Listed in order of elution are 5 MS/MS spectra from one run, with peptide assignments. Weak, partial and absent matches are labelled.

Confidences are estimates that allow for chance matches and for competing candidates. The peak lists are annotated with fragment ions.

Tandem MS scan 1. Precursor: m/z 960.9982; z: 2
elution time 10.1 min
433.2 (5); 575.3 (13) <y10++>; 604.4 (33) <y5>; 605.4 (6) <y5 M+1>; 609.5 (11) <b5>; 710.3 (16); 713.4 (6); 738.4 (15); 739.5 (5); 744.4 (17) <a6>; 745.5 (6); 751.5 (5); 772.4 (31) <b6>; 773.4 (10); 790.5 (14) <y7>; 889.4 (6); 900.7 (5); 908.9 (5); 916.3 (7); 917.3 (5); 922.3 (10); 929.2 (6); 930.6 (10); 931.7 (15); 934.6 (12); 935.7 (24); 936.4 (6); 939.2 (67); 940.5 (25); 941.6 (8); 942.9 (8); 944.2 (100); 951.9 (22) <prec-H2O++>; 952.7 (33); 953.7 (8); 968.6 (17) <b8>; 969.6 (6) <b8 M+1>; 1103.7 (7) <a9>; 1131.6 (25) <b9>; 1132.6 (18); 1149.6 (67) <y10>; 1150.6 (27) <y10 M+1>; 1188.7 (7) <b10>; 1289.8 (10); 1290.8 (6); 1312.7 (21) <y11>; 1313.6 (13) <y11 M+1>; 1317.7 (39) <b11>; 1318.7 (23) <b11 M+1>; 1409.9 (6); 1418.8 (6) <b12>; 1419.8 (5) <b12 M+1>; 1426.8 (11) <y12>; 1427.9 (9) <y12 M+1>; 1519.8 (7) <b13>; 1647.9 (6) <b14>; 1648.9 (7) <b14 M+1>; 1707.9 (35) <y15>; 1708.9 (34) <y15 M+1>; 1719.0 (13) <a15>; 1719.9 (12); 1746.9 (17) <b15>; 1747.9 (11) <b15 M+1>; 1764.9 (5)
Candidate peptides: {"(+57.02)-RPALNYPVYGETTQVR": "moderate, 65%"}

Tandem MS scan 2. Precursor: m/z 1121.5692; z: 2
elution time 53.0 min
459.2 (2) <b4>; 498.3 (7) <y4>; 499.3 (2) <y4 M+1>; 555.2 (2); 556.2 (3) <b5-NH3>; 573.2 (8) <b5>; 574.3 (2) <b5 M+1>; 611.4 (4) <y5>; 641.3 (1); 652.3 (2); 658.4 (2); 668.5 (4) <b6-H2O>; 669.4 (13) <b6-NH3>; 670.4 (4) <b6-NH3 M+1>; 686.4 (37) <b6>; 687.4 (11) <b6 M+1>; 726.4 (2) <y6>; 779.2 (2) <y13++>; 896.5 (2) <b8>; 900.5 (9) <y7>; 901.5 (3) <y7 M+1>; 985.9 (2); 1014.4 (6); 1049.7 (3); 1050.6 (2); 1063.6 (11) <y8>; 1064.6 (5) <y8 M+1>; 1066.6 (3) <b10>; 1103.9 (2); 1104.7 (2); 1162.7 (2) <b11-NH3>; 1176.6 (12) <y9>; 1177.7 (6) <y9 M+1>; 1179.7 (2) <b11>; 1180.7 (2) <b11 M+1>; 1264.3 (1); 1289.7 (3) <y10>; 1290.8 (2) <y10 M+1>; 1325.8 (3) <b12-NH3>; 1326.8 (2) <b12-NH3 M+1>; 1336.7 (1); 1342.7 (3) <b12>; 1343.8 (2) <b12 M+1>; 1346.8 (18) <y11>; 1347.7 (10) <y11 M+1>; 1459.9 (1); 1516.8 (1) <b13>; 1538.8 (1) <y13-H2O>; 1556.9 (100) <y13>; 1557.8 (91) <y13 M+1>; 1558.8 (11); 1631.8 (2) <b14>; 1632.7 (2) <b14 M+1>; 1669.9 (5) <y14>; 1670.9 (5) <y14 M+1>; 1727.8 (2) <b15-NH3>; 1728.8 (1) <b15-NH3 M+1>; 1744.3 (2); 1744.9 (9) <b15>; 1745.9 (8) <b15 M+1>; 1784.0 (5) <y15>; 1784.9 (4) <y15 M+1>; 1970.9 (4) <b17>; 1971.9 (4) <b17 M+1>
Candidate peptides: {"(+57.02)-SAGWNIPIGLLYC(+71.04)DLPEPR": "low, 50%"}

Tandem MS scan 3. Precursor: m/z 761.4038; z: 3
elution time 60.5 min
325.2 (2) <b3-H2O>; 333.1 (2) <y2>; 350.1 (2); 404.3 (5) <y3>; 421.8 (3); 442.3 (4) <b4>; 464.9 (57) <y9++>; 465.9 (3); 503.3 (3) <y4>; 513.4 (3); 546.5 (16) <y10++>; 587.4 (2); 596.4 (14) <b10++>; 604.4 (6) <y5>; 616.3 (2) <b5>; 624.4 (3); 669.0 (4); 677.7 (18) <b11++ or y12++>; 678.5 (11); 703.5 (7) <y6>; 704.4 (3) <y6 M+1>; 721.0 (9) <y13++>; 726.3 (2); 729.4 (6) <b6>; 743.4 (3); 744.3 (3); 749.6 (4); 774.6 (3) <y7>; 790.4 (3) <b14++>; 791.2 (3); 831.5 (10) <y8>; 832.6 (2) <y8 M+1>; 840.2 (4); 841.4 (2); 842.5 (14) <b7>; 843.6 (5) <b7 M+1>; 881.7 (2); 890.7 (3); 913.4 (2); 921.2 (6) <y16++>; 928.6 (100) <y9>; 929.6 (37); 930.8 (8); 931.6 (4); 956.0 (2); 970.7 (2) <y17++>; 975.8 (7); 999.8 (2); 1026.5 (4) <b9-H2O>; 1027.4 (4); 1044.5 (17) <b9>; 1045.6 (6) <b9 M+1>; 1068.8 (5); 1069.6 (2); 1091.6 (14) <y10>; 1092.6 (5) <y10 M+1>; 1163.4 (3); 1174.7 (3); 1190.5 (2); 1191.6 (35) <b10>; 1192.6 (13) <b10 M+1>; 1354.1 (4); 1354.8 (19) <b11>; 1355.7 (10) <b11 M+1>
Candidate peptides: {"(+57.02)-ATLVC(+71.04)LISDFYPGAVTVAWK": "moderate, 70%"}

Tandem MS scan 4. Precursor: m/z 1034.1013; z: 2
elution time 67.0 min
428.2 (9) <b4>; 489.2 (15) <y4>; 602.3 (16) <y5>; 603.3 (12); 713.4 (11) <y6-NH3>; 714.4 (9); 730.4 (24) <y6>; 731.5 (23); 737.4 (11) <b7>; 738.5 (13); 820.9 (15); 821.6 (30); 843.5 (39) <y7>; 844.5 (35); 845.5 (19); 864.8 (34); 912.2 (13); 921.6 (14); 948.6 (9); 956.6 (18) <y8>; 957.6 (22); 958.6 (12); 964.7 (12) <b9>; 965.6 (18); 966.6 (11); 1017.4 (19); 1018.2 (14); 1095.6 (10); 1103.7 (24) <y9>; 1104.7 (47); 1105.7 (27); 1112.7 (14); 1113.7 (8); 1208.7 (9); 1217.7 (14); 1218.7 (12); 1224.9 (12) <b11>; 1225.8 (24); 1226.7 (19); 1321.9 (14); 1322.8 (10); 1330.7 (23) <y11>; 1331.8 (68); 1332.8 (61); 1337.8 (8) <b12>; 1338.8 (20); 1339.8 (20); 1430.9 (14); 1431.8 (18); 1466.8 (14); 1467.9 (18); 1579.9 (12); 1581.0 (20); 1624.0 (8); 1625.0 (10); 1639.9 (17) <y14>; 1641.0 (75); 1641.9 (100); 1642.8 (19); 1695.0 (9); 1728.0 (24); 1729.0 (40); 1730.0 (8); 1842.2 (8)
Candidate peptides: {"(+57.02)-GLLSPLVNLFILQLNNNK": "very low, 35%"}

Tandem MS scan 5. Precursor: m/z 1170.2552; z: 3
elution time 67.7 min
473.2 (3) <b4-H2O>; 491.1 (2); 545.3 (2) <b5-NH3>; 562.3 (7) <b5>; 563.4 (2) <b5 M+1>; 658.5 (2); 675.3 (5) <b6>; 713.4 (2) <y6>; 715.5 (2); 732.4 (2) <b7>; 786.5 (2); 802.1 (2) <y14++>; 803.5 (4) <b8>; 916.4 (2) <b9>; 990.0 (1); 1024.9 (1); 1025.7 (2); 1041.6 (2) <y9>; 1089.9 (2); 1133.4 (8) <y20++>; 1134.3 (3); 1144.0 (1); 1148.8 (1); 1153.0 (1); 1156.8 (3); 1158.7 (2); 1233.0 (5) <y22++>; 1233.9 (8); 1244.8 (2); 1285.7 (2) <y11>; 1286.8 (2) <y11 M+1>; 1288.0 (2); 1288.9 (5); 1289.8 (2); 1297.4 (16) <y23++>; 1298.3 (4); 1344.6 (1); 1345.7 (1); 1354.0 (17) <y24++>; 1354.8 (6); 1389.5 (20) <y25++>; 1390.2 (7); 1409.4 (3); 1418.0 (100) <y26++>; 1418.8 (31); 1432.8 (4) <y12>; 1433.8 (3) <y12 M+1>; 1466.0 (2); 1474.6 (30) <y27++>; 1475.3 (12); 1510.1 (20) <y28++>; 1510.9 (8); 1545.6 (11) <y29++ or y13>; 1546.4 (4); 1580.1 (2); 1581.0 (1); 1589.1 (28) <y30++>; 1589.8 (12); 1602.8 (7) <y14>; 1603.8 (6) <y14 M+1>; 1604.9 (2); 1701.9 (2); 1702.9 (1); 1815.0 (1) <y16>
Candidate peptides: {"(+57.02)-FQSAAIGALQEASEAYLVGLFEDTNLC(+71.04)AIHAK": "moderate, 70%"}

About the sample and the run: The sample analysed here came from Homo sapiens. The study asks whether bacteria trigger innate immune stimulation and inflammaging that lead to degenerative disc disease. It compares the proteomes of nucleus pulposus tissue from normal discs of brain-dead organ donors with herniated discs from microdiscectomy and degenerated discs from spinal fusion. Experimental condition: clinical group: degenerated disc. The protease used was trypsin. Note that the data were acquired on LTQ Orbitrap Velos with CID fragmentation. Fragment masses are of low resolution, good to about 0.5 m/z.